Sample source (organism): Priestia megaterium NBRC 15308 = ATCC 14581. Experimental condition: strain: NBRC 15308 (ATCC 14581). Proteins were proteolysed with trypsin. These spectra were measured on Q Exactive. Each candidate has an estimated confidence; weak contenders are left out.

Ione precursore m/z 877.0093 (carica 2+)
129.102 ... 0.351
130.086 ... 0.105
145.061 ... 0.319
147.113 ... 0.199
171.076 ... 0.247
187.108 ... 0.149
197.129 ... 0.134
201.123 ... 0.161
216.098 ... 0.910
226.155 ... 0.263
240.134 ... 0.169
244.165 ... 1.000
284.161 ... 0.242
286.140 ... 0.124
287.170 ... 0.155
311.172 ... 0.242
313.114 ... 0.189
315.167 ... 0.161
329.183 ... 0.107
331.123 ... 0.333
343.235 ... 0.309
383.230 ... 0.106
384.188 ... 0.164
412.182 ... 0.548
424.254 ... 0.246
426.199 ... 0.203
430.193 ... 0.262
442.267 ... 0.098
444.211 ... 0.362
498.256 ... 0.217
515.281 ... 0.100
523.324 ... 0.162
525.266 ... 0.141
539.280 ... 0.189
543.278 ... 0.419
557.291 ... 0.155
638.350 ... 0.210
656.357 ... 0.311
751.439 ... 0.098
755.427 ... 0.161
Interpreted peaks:
244.165 y2
216.098 b3
412.182 b5-H2O
543.278 b6
129.102 y1-H2O
145.061 b2
656.357 b7
343.235 y3
226.155 y2-H2O
430.193 b5
638.350 b7-H2O
147.113 y1
755.427 b8
315.167 b4
287.170 a4
187.108 internal-SV
525.266 b6-H2O
197.129 internal-VP
286.140 internal-AVD
329.183 internal-SVAA
130.086 y1-NH3
515.281 a6
Top hit: SGAVDIIVVDSVAALVPK, probability 0.99
Modifications: none; Cleavages seen: 10 of 17; Measured neutral mass: 1752.004 Da